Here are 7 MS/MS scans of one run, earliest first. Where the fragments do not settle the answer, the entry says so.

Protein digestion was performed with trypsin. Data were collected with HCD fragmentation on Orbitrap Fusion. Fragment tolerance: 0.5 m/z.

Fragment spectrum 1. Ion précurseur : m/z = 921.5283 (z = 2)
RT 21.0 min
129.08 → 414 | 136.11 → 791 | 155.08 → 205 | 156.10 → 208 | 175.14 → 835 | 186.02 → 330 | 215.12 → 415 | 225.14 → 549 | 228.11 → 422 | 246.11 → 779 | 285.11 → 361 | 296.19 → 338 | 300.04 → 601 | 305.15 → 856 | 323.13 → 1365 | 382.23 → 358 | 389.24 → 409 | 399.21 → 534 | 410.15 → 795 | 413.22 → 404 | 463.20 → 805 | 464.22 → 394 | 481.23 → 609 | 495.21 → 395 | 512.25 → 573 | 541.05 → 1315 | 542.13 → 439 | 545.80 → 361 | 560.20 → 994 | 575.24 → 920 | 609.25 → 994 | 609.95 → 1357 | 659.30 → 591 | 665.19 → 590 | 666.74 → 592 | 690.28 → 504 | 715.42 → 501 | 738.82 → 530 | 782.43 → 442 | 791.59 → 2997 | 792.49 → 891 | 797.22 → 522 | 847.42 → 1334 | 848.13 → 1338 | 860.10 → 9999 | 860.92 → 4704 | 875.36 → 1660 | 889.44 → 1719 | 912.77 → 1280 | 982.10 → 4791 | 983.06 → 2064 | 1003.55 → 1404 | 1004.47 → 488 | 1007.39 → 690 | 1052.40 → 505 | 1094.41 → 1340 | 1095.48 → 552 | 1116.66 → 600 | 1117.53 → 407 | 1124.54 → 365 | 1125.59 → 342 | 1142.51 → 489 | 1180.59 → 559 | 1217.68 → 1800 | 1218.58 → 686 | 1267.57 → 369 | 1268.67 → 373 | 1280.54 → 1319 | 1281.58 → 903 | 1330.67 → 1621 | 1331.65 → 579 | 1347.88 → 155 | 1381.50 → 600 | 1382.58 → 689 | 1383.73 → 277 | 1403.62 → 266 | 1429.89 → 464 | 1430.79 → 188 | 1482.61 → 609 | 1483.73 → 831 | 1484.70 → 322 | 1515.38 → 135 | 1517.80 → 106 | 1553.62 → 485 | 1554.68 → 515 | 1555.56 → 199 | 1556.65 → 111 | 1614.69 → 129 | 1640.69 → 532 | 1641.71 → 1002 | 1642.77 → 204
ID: INGQVITIKGKN[+0.9840]GELTR 98%
Modified residues: deamidation on N12
Fragment ions:
* 175.14 = y1
* 389.24 = y3
* 575.24 = y5
* 690.28 = y6
* 875.36 = y8
* 1003.55 = y9
* 1116.66 = y10
* 1217.68 = y11
* 609.25 = y11++
* 1330.67 = y12
* 1429.89 = y13
* 715.42 = y13++
* 228.11 = b2
* 285.11 = b3
* 413.22 = b4
* 512.25 = b5
* 1267.57 = b12
* 495.21 = b5-NH3
* 912.77 = precursor-H2O++
* 1004.47 = y9 13C
* 1117.53 = y10 13C
* 1218.58 = y11 13C
* 1331.65 = y12 13C
* 1430.79 = y13 13C

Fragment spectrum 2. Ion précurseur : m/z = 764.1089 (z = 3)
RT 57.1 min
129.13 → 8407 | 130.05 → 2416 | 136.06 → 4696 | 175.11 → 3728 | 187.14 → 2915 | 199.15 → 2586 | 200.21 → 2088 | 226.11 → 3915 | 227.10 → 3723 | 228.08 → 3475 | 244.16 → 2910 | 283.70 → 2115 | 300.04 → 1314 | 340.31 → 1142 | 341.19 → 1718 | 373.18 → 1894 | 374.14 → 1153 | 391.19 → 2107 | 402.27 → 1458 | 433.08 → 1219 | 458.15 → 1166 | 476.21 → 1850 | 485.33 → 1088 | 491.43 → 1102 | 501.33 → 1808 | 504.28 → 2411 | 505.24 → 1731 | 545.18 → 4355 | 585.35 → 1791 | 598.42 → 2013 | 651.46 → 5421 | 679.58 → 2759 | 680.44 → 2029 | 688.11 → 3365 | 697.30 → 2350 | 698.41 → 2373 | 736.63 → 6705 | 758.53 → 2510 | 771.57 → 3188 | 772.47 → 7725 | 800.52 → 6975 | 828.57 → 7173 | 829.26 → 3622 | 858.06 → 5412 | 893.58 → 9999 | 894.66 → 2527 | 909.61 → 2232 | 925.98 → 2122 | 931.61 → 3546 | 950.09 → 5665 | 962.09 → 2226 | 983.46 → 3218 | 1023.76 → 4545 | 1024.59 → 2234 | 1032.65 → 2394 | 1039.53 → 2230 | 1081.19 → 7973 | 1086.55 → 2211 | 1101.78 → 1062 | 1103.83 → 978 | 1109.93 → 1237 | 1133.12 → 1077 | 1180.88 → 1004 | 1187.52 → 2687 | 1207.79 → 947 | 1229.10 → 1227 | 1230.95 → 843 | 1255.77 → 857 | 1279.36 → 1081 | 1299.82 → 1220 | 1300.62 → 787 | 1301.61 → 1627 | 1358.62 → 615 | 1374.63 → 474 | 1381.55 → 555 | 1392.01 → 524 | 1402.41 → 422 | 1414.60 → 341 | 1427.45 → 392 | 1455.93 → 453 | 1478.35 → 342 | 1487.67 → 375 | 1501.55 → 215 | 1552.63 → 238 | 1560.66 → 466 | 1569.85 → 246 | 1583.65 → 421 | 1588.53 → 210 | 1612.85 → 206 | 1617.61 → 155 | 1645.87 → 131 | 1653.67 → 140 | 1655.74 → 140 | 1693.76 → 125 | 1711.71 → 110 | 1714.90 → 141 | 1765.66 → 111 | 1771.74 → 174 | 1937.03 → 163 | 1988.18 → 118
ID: KDFIADAILSRKPQVVGIYR as its M+1 isotope 99%
Modified residues: none
Fragment ions:
* 175.11 = y1
* 931.61 = y8
* 800.52 = y14++
* 1714.90 = y15
* 858.06 = y15++
* 893.58 = y16++
* 950.09 = y17++
* 1023.76 = y18++
* 1081.19 = y19++
* 244.16 = b2
* 391.19 = b3
* 504.28 = b4
* 1230.95 = b11
* 1358.62 = b12
* 1455.93 = b13
* 491.43 = y4-NH3
* 373.18 = b3-H2O
* 476.21 = a4
* 226.11 = b2-H2O or y3++
* 651.46 = b18+++ or y11++
* 136.06 = Imm-Y

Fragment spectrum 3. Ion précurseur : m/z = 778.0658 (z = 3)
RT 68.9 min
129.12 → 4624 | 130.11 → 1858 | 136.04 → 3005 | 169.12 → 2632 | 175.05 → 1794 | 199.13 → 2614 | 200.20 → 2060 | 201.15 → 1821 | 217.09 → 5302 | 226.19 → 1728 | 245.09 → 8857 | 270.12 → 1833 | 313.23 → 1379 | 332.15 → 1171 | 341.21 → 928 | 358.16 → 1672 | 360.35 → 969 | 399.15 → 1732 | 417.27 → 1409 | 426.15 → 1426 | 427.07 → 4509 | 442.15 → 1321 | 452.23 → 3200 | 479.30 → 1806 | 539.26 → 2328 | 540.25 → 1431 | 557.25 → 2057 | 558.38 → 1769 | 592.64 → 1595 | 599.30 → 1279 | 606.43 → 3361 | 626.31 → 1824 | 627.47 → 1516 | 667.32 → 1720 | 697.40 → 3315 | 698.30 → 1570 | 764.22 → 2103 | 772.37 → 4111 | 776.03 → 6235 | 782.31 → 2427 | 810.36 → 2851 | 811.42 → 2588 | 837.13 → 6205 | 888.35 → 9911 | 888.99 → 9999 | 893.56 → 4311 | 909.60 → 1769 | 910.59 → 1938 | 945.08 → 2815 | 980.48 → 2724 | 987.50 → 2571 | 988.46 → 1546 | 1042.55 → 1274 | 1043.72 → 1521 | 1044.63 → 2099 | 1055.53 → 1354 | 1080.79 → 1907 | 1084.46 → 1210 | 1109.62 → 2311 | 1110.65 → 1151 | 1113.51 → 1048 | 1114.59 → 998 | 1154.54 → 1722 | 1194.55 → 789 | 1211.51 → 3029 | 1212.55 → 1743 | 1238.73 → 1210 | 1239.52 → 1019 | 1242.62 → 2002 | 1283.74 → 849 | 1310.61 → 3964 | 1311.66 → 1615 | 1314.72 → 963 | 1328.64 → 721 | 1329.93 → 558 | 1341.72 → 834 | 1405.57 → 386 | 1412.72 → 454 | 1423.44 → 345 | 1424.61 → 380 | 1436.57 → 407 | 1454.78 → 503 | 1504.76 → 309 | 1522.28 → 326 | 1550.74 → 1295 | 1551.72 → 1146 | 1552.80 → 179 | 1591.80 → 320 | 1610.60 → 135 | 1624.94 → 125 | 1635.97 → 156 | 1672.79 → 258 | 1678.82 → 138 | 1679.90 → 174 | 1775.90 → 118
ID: QAN[+0.9840]ELPGAPSQEEAVIAFGKFK 65%; alternatively Q[+0.9840]ANELPGAPSQEEAVIAFGKFK 30%
The site of the modification is ambiguous.
Fragment ions (best match):
* 479.30 = y4
* 626.31 = y5
* 697.40 = y6
* 810.36 = y7
* 909.60 = y8
* 980.48 = y9
* 1109.62 = y10
* 1238.73 = y11
* 1550.74 = y14
* 776.03 = y14++
* 1678.82 = y16
* 1775.90 = y17
* 888.35 = y17++
* 592.64 = y17+++
* 945.08 = y18++
* 557.25 = b5
* 782.31 = b8
* 1423.44 = b14
* 129.12 = y1-H2O
* 1436.57 = y13-NH3
* 426.15 = b4-H2O
* 427.07 = b4-NH3
* 764.22 = b8-H2O
* 1405.57 = b14-H2O
* 1504.76 = b15-H2O
* 1084.46 = b21-H2O++
* 772.37 = precursor-H2O+++
* 698.30 = y6 13C
* 1110.65 = y10 13C
* 1424.61 = b14 13C
* 1551.72 = y14 13C
* 1679.90 = y16 13C

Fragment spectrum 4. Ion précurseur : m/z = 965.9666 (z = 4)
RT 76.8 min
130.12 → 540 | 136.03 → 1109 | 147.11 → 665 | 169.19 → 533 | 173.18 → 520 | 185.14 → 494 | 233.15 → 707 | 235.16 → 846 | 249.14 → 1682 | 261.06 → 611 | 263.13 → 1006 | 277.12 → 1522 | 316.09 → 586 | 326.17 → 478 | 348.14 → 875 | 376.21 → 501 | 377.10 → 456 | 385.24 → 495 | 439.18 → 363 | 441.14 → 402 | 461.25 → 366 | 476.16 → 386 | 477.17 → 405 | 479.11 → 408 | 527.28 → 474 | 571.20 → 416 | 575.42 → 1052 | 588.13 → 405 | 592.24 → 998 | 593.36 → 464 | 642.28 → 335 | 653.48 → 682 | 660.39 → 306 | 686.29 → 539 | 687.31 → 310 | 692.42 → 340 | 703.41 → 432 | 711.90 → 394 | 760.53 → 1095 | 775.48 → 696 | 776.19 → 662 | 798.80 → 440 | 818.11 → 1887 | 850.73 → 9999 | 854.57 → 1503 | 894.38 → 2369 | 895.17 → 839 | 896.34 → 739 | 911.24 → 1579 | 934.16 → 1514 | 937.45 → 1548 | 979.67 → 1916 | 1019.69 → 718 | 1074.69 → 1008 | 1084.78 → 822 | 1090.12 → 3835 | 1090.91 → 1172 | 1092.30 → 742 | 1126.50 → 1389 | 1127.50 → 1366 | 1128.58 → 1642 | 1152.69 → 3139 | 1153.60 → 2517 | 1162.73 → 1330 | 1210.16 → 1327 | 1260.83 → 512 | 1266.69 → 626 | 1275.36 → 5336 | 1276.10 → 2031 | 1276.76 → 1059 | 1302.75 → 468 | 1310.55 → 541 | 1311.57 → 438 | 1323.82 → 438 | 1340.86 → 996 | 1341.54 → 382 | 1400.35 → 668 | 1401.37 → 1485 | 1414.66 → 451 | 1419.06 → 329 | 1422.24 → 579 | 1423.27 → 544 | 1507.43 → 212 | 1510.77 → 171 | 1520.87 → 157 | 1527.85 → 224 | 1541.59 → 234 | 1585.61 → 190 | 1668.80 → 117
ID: IYAEDPDNNFMPGAGPLVHLSTPSADMSTRIETGVR as its M+2 isotope 90%
Modified residues: none; Species: Mus musculus
Fragment ions:
* 575.42 = y10++
* 711.90 = y13++
* 760.53 = y14++
* 854.57 = y16++
* 911.24 = y17++
* 979.67 = y18++
* 1162.73 = y22++
* 818.11 = y24+++
* 1275.36 = y25++
* 850.73 = y25+++
* 1340.86 = y26++
* 894.38 = y26+++
* 1090.12 = y31+++
* 1128.58 = y32+++
* 277.12 = b2
* 348.14 = b3
* 477.17 = b4
* 592.24 = b5
* 1310.55 = b11
* 1210.16 = b23-H2O++
* 249.14 = a2
* 136.03 = Imm-Y
* 593.36 = b5 13C
* 1311.57 = b11 13C

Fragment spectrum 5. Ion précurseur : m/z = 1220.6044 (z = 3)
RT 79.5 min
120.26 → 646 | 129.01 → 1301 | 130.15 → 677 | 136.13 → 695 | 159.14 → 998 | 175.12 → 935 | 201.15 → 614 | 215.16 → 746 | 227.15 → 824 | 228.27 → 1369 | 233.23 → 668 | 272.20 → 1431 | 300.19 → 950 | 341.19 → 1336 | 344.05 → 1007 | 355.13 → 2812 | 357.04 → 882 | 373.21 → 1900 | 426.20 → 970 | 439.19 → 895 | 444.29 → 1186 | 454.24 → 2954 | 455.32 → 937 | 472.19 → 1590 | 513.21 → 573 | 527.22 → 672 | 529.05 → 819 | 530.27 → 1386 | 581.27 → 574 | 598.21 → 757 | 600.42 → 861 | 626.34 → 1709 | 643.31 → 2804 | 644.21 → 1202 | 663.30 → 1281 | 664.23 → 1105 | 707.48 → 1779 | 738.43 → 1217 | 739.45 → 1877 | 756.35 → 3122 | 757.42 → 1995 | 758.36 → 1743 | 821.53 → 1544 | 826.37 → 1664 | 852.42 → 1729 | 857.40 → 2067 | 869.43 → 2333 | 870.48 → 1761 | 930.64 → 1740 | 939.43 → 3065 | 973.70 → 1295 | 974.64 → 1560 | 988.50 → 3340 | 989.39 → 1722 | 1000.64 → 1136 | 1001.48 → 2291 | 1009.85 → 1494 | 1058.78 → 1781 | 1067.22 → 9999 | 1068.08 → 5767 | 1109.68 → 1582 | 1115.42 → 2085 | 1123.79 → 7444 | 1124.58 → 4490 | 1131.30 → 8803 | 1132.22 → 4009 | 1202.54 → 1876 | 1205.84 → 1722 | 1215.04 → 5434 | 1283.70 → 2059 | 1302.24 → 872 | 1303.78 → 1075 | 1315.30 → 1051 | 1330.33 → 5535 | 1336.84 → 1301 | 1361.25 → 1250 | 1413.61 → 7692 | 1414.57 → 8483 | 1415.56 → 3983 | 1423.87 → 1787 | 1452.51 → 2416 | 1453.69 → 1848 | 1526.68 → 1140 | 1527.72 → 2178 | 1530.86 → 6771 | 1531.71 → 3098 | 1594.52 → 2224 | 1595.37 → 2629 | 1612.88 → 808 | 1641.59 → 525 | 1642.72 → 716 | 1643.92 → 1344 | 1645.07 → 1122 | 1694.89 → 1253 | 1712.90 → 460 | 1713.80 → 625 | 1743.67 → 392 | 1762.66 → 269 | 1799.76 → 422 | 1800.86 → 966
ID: TGITVKGTQDARELGN[+0.9840]AFSADIPDFDLYSSNTVR 40%
Fragment ions:
* 175.12 = y1
* 663.30 = y6
* 826.37 = y7
* 939.43 = y8
* 1413.61 = y12
* 707.48 = y12++
* 1526.68 = y13
* 1641.59 = y14
* 821.53 = y14++
* 1712.90 = y15
* 1799.76 = y16
* 1067.22 = y19++
* 1330.33 = y24++
* 1530.86 = y28++
* 1594.52 = y29++
* 1694.89 = y31++
* 159.14 = b2
* 272.20 = b3
* 373.21 = b4
* 472.19 = b5
* 600.42 = b6
* 1001.48 = b10
* 1527.72 = b15
* 1642.72 = b16
* 1713.80 = b17
* 974.64 = b19++
* 1303.78 = b25++
* 1361.25 = b26++
* 1743.67 = b33++
* 355.13 = b4-H2O
* 454.24 = b5-H2O
* 869.43 = b9-NH3 or b25+++
* 1009.85 = b20++ or y18++
* 1123.79 = b22++ or b32-H2O+++
* 120.26 = Imm-F
* 136.13 = Imm-Y
* 455.32 = b5-H2O 13C
* 1414.57 = y12 13C

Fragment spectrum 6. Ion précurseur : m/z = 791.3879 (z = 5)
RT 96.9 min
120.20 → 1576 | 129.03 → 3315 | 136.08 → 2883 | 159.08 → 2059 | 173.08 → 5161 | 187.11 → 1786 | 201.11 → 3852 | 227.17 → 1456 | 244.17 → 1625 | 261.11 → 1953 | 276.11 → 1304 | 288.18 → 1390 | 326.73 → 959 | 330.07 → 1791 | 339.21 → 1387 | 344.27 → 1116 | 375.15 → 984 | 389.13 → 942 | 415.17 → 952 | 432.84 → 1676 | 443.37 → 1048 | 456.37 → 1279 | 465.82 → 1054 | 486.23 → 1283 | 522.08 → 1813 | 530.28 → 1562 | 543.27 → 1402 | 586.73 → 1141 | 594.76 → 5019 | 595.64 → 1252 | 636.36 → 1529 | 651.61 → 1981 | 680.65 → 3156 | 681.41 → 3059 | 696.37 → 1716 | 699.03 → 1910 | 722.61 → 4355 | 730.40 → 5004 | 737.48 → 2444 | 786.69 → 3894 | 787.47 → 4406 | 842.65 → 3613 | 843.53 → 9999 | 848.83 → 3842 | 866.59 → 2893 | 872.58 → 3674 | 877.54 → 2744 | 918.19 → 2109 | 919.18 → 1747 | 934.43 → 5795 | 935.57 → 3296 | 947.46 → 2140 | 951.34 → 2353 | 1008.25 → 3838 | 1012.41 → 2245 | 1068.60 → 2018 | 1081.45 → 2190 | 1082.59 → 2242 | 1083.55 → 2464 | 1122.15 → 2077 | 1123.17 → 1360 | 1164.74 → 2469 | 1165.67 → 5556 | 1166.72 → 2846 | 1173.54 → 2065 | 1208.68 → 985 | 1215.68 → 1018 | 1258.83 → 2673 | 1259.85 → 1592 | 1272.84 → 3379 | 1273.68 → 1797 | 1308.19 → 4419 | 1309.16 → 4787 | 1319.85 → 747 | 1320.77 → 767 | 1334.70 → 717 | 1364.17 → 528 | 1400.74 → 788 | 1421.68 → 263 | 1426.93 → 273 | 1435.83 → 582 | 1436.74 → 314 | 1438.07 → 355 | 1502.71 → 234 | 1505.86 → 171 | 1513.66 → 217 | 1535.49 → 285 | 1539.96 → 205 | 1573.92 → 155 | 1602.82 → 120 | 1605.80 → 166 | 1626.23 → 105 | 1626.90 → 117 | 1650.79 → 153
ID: GMRVVHSYEELEENYTRAYSEALAAFGNGALFVEK as its M+2 isotope 90%; alternatively GMRVVHSYEELEEN[+0.9840]YTRAYSEALAAFGNGALFVEK as its M+1 isotope 10%
Either deamidation, or the instrument picked a heavier isotope.
Modified residues: none
Fragment ions (best match):
* 276.11 = y2
* 375.15 = y3
* 877.54 = y8
* 934.43 = y9
* 1081.45 = y10
* 173.08 = b3++
* 543.27 = b5
* 680.65 = b6
* 465.82 = b8++
* 530.28 = b9++
* 594.76 = b10++
* 651.61 = b11++
* 699.03 = b17+++
* 722.61 = b18+++
* 1164.74 = b19++
* 1272.84 = b21++
* 848.83 = b21+++
* 1308.19 = b22++
* 872.58 = b22+++
* 1435.83 = b25++
* 129.03 = y1-H2O
* 1319.85 = y13-NH3
* 1426.93 = b25-H2O++
* 787.47 = precursor-H2O^5
* 120.20 = Imm-F
* 136.08 = Imm-Y
* 935.57 = y9 13C
* 1320.77 = y13-NH3 13C

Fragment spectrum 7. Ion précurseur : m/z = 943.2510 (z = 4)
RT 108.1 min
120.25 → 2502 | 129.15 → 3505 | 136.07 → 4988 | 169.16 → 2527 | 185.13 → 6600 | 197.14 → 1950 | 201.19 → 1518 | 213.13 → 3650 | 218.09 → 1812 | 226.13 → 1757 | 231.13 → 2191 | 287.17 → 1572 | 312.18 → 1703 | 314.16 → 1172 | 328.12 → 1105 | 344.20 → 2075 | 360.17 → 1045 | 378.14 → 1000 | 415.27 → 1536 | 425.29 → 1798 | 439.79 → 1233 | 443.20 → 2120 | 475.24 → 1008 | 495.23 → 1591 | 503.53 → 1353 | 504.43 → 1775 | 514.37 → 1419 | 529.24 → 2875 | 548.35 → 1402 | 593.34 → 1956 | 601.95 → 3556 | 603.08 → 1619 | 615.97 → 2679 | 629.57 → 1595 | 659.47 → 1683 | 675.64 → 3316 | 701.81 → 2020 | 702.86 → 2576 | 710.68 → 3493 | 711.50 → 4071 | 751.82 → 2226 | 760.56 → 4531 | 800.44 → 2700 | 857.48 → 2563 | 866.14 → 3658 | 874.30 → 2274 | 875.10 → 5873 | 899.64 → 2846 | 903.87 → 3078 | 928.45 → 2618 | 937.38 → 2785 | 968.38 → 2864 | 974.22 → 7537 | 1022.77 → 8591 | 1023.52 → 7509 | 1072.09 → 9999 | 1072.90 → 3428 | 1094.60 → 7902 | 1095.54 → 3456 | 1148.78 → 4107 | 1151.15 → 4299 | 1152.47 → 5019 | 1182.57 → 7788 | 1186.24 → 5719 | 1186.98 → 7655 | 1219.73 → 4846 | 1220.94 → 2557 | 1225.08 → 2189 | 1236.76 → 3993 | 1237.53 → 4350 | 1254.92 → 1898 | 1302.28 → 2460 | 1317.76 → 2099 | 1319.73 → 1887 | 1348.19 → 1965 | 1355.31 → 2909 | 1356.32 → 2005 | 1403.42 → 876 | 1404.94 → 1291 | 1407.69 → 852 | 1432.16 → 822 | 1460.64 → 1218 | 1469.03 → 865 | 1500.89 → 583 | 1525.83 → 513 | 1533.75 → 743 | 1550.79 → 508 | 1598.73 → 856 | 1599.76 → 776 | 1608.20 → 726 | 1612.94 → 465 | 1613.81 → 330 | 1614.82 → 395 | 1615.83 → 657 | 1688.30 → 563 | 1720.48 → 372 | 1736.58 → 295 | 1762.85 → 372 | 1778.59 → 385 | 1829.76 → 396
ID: IVTEIFEEVAEAHLIQPTFITEYPAEVSPLARR as its M+1 isotope 99%
Modified residues: none
Fragment ions:
* 548.35 = y10++
* 875.10 = y15++
* 974.22 = y17++
* 1094.60 = y19++
* 1151.15 = y20++
* 1219.73 = y21++
* 1319.73 = y23++
* 1355.31 = y24++
* 903.87 = y24+++
* 1404.94 = y25++
* 1533.75 = y27++
* 1072.09 = y28+++
* 1186.24 = y31+++
* 213.13 = b2
* 314.16 = b3
* 443.20 = b4
* 425.29 = b4-H2O
* 185.13 = a2
* 415.27 = a4
* 120.25 = Imm-F
* 136.07 = Imm-Y